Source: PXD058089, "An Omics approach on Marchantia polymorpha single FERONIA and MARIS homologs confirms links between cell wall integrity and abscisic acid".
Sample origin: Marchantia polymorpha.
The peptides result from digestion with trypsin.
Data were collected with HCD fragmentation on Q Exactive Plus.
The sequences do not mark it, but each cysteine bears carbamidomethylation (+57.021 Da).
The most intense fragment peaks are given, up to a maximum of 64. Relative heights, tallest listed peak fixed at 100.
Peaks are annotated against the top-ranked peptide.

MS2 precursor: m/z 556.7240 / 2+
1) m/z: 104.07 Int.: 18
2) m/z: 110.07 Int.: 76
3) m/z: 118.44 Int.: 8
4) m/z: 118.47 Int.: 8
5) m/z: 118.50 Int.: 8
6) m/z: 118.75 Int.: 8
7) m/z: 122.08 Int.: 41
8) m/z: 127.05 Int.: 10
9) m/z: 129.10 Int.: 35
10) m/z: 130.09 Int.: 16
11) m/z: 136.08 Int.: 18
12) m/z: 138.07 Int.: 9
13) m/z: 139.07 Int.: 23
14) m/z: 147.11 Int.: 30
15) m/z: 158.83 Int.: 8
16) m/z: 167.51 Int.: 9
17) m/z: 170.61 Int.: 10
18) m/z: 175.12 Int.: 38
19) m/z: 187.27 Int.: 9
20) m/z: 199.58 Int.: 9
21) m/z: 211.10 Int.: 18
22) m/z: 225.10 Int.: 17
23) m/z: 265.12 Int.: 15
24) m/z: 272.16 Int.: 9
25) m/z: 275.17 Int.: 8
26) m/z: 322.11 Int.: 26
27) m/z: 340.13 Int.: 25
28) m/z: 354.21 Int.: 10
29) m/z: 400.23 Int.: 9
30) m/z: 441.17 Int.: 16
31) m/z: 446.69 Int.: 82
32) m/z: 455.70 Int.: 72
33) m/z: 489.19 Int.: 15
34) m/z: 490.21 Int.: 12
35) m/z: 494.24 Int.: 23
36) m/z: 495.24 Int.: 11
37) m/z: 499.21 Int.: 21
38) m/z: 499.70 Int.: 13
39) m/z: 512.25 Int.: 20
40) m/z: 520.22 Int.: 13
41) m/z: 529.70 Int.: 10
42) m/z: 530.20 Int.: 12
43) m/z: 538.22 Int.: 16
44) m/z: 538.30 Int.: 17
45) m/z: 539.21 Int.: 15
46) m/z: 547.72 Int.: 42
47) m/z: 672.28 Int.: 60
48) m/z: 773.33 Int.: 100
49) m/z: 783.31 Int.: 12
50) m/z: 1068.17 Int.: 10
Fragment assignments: 773.33 y6+, 446.69 y7-H2O++, 110.07 imm. H, 455.70 y7++, 672.28 y5+, 547.72 p-H2O++, 175.12 y1+, 322.11 b3-H2O+, 340.13 b3+, 499.21 y8++, 512.25 y4+, 136.08 imm. Y, 225.10 int(SH), 441.17 b4+, 490.21 y8-H2O++
Possible identities:
1. DSHTCSSYR, 99%
Calculated monoisotopic mass: 1111.4353 Da | Intensity explained: 56% | Protein match: Uncharacterized protein (MARPO_0031s0090, A0A2R6X7N6) | Location: 194-202 | Protein's organism: Marchantia polymorpha | Precursor neutral mass: 1111.433 Da | Stretches of unproven order: S6-Y8